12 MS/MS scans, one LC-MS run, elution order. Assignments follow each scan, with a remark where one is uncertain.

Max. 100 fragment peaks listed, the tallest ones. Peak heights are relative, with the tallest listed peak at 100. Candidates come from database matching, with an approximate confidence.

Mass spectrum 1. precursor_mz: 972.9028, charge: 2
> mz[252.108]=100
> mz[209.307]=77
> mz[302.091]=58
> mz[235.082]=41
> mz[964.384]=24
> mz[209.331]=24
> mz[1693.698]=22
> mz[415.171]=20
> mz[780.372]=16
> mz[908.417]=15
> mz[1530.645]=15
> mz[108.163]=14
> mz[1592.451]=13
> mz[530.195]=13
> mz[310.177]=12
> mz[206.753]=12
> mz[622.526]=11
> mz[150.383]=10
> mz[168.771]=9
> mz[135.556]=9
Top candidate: NHYDNGDYQEAEQAYK
Confidence: 90%
Fragment ions: b2-NH3 235.082 | b2 252.108 | y2 310.177 | b3 415.171 | b4 530.195 | precursor-NH3 2+ 964.384 | y13 1530.645 | y14 1693.698

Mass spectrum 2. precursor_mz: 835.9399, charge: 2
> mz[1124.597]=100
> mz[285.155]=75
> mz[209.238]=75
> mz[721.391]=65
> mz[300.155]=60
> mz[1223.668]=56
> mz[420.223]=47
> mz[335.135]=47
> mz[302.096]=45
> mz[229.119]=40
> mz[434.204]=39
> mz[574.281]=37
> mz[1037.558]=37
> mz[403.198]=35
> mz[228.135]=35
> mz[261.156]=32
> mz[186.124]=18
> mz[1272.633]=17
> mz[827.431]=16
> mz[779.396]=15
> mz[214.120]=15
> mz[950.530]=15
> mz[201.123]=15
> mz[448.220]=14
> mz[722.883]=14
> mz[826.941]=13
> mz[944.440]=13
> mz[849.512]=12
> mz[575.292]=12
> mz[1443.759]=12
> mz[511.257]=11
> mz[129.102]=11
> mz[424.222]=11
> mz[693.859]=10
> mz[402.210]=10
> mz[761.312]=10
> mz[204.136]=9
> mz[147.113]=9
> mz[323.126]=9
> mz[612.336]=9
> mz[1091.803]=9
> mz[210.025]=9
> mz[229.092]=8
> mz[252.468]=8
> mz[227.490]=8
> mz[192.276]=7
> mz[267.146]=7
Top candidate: INGYVSSTKPLSYGGK
Confidence: 99%
Fragment ions: y1-H2O 129.102 | y1 147.113 | y2-H2O 186.124 | LS internal 201.123 | y2 204.136 | b2 228.135 | y3 261.156 | b3-H2O 267.146 | b3 285.155 | NGY internal 335.135 | a4 420.223 | y4 424.222 | NGYV internal 434.204 | b4 448.220 | y5 511.257 | y12 2+ 612.336 | y13 2+ 693.859 | y7 721.391 | y15 2+ 779.396 | precursor-H2O 2+ 826.941 | precursor-NH3 2+ 827.431 | y9 950.530 | y10 1037.558 | y11 1124.597 | y12 1223.668 | y14 1443.759

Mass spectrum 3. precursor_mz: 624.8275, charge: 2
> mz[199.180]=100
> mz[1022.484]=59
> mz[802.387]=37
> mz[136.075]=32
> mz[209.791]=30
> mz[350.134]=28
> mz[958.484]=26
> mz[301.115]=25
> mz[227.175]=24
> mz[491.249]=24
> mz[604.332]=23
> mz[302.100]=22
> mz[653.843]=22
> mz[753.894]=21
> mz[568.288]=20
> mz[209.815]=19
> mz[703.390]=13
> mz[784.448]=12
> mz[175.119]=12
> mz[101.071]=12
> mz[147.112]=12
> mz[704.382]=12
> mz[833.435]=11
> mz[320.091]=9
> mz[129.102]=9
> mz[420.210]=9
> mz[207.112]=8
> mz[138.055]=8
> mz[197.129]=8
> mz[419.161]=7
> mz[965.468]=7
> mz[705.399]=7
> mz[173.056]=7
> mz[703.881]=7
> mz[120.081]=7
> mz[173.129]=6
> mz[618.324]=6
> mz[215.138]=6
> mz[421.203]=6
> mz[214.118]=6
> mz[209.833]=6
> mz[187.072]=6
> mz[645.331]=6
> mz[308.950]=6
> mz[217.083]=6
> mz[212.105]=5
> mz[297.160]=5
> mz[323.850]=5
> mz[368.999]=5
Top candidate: LLGDM(+15.99)VIAGSEK
Confidence: 99%
Fragment ions: y1-H2O 129.102 | y1 147.112 | a2 199.180 | b2 227.175 | GDM(+15.99) internal 320.091 | GDM(+15.99)V internal 419.161 | y4 420.210 | y5 491.249 | y11 2+ 568.288 | y6 604.332 | b6 645.331 | y7 703.390 | y10-CH4SO 958.484 | y9 965.468 | y10 1022.484

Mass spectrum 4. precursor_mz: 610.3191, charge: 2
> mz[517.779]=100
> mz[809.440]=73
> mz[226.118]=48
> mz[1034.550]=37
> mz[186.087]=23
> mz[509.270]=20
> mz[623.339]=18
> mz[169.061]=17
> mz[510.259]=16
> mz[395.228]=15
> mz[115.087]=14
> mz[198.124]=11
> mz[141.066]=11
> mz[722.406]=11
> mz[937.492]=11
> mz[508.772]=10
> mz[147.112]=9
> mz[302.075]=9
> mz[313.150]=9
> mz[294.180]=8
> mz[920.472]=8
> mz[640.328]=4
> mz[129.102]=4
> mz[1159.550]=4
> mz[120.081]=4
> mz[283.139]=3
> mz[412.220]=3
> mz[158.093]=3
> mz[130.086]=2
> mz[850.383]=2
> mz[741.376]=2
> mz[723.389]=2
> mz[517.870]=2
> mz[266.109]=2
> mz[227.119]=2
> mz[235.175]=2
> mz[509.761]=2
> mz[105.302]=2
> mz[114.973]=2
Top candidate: ANPQSVIDTFK
Confidence: 99%
Fragment ions: imm F 120.081 | y1-H2O 129.102 | y1-NH3 130.086 | y1 147.112 | a2 158.093 | b2-NH3 169.061 | b2 186.087 | PQ-CO internal 198.124 | PQ internal 226.118 | b3 283.139 | y2 294.180 | PQS internal 313.150 | y3 395.228 | PQSV internal 412.220 | y9-H2O 2+ 508.772 | y9-NH3 2+ 509.270 | y4 510.259 | y9 2+ 517.779 | y5 623.339 | PQSVID internal 640.328 | y6 722.406 | y7 809.440 | y8-NH3 920.472 | y8 937.492 | y9 1034.550

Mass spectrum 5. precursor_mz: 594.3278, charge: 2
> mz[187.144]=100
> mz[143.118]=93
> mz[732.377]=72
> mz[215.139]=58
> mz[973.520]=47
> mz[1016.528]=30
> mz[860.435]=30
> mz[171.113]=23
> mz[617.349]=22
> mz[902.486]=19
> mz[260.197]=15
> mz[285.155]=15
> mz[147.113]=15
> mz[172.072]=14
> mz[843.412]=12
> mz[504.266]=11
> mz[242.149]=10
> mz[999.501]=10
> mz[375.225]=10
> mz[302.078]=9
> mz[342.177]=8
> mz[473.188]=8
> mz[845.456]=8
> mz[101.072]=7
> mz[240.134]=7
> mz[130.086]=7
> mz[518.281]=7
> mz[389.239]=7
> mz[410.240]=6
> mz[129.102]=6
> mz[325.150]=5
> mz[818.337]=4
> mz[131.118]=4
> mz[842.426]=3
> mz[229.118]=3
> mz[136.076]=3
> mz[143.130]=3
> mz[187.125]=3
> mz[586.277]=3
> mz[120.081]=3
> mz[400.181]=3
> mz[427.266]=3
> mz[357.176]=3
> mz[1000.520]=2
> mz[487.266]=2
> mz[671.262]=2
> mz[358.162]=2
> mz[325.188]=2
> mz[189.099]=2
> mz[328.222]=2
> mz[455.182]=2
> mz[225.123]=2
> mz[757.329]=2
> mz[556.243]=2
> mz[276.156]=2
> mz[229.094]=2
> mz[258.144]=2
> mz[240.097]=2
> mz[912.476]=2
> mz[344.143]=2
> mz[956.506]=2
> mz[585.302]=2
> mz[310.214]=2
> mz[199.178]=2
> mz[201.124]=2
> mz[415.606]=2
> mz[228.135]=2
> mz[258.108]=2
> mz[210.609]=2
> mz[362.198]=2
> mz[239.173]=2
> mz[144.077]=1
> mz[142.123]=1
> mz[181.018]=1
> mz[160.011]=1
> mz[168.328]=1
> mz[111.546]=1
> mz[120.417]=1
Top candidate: TLLQDVELEK
Confidence: 99%
Fragment ions: imm Q 101.072 | y1-H2O 129.102 | y1-NH3 130.086 | y1 147.113 | a2 187.144 | VE-CO internal 201.124 | b2 215.139 | VE internal 229.118 | LQ internal 242.149 | y2-H2O 258.144 | y2 276.156 | b3-H2O 310.214 | b3 328.222 | DVE internal 344.143 | LQD internal 357.176 | y3 389.239 | y8 2+ 487.266 | y4 518.281 | y5 617.349 | y6 732.377 | y7-H2O 842.426 | y7-NH3 843.412 | y7 860.435 | y8 973.520
Probably mixed in: GINGIDLEDIK (2+), giving b2 171.113 | y2 260.197 | b3 285.155 | b4 342.177 | y3 375.225 | y4 504.266 | y7 845.456 | y8 902.486 | y9 1016.528

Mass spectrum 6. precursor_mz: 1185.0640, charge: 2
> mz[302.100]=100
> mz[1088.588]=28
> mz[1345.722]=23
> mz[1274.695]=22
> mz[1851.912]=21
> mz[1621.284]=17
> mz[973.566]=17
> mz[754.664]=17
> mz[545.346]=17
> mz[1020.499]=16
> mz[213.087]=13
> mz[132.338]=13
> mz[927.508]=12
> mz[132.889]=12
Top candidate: AEETSPDMYASVDLVTDKLER
Confidence: 90%
Fragment ions: PD internal 213.087 | y4 545.346 | y8 973.566 | y18 2+ 1020.499 | y9 1088.588 | y11 1274.695 | y12 1345.722 | y16 1851.912

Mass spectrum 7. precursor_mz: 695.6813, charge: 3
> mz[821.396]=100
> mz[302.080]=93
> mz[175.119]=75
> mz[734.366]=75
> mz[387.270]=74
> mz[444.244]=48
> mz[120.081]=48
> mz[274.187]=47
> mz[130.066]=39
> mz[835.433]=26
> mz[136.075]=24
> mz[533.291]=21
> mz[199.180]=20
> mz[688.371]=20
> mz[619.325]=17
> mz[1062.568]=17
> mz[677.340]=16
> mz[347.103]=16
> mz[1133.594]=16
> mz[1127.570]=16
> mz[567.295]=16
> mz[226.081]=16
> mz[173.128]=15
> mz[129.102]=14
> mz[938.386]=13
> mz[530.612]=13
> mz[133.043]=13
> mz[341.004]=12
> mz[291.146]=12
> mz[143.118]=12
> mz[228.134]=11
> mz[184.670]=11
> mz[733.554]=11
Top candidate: KSDIPFFINAMSGGSPSTTK
Confidence: 90%
Fragment ions: imm F 120.081 | y1-H2O 129.102 | IN internal 228.134 | b4 444.244 | y5 533.291 | b10 2+ 567.295 | PFFIN internal 619.325 | y7 677.340 | b6 688.371 | y8 734.366 | y9 821.396 | b7 835.433 | b9 1062.568 | b10 1133.594

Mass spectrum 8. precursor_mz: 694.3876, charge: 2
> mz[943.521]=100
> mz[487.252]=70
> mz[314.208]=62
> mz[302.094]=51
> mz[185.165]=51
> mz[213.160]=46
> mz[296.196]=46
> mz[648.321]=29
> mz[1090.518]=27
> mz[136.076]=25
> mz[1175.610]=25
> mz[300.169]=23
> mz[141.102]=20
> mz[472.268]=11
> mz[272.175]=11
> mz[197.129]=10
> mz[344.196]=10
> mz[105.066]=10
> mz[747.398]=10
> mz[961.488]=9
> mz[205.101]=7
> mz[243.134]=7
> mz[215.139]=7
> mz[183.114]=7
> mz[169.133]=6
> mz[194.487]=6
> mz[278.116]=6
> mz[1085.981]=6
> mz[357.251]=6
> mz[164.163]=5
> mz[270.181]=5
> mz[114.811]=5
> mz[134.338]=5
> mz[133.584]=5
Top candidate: LVTMPVFLPQDK
Confidence: 90%
Fragment ions: PV-CO internal 169.133 | a2 185.165 | PV internal 197.129 | b2 213.160 | b3-H2O 296.196 | b3 314.208 | PVF internal 344.196 | y8 2+ 472.268 | y4 487.252 | y6 747.398 | y8 943.521 | y10 1175.610

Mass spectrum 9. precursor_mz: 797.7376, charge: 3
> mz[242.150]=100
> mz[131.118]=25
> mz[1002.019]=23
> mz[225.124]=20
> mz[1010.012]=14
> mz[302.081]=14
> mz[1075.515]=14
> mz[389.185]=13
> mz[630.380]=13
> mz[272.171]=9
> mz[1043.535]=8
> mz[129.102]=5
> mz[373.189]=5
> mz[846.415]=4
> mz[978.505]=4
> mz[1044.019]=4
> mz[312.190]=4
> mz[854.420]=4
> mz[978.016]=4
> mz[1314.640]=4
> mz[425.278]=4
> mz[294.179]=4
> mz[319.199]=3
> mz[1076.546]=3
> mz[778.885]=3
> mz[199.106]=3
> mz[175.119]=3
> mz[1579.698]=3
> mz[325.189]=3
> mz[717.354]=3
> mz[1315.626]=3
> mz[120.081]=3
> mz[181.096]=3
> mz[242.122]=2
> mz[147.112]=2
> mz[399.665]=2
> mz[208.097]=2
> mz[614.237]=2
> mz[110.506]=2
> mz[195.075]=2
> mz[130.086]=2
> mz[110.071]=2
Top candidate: LQM(+15.99)PTLITYGEHETMPLTTAK
Confidence: 65%
Not ruled out: LQMPTLITYGEHETM(+15.99)PLTTAK, probability 25%
Fragment ions (top candidate): imm H 110.071 | y1-H2O 129.102 | y1-NH3 130.086 | y1 147.112 | PT-H2O internal 181.096 | PT internal 199.106 | b2-NH3 225.124 | b2 242.150 | PTL-H2O internal 294.179 | PTL internal 312.190 | y3 319.199 | b3-CH4SO 325.189 | b3 389.185 | PTLI internal 425.278 | y6 630.380 | y19 3+ 717.354 | y15 2+ 846.415 | y18 2+ 1002.019 | y19-CH4SO 2+ 1043.535 | y19 2+ 1075.515 | y12 1314.640

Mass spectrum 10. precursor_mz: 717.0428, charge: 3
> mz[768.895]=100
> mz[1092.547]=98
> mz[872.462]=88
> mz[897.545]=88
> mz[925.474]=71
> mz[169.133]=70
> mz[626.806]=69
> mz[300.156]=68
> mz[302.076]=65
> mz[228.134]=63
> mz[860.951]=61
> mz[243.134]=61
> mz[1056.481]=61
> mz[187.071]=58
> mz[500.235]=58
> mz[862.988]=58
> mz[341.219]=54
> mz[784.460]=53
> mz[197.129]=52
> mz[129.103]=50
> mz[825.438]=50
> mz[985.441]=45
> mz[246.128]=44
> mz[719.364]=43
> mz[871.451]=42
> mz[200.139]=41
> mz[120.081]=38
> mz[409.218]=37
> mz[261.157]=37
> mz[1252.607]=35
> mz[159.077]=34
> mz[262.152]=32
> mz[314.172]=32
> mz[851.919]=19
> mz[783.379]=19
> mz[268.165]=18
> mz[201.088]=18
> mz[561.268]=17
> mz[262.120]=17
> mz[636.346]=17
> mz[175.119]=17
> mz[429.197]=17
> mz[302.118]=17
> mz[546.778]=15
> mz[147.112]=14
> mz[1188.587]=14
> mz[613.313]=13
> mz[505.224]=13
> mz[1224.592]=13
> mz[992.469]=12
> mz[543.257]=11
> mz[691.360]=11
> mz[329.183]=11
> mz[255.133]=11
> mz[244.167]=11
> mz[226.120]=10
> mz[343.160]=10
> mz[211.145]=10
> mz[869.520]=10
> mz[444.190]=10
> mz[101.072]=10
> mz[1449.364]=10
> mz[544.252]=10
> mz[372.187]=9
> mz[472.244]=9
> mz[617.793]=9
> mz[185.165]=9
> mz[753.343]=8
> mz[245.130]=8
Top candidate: IKDNLSLLPVASDM(+15.99)NLFSR
Confidence: 90%
Fragment ions: imm F 120.081 | y1 175.119 | y2 262.152 | PVA internal 268.165 | DNL internal 343.160 | y3 409.218 | y11-H2O 2+ 617.793 | y11 2+ 626.806 | y5 636.346 | y6 783.379 | b7 784.460 | b8 897.545 | y8 985.441 | y9 1056.481 | y11 1252.607

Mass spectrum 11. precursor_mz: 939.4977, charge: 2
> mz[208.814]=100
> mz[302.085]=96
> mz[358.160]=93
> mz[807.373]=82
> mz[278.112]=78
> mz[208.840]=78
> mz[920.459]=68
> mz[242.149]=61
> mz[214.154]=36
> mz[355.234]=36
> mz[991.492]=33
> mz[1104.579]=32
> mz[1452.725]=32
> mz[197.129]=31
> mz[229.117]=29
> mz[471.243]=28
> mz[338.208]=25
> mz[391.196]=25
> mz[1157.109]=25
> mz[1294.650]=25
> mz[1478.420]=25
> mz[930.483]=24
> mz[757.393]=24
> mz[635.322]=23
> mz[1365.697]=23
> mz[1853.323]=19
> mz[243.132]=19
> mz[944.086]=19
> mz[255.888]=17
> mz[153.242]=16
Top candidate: QLIASNFLALGDFQNAR
Confidence: 99%
Fragment ions: a2 214.154 | b2 242.149 | b3-NH3 338.208 | b3 355.234 | y5 635.322 | b7-NH3 757.393 | y7 807.373 | y8 920.459 | precursor-H2O 2+ 930.483 | y9 991.492 | y10 1104.579 | y12 1365.697 | y13 1452.725

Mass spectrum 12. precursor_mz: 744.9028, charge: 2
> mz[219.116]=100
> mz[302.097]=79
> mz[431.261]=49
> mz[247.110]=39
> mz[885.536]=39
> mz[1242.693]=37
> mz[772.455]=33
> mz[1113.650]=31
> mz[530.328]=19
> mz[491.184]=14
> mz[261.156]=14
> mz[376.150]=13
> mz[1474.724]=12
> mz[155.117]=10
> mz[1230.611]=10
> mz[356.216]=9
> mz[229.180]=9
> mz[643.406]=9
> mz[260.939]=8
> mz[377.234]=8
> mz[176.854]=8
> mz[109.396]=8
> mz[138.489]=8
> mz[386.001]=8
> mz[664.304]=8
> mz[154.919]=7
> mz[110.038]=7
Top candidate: M(+15.99)VEDLLEIVGLNK
Confidence: 99%
Fragment ions: a2 219.116 | b2 247.110 | y2 261.156 | LLE internal 356.216 | b3 376.150 | y4 431.261 | b4 491.184 | y5 530.328 | y6 643.406 | y7 772.455 | y8 885.536 | y10 1113.650 | y11 1242.693

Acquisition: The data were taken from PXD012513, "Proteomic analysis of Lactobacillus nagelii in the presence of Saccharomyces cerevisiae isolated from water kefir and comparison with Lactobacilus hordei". Label-free proteomics of water kefir lactic acid bacteria (Lactobacillus nagelii and Lactobacillus hordei) grown alone or in co-culture with Saccharomyces cerevisiae, to predict metabolic exchange between bacteria and yeast. Cultures were grown in water kefir medium for 10 h in triplicate; this dataset holds a single-culture L. hordei run. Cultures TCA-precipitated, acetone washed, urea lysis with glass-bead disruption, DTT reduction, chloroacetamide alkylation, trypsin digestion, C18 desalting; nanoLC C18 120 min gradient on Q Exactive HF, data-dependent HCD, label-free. Conditions of this sample: organism: Liquorilactobacillus hordei; strain: TMW 1.1822; material: whole culture cells; treatment: none (single culture); time: 10 hour; medium: water kefir medium. Protease used: trypsin. How were the spectra acquired? On Q Exactive HF, using HCD.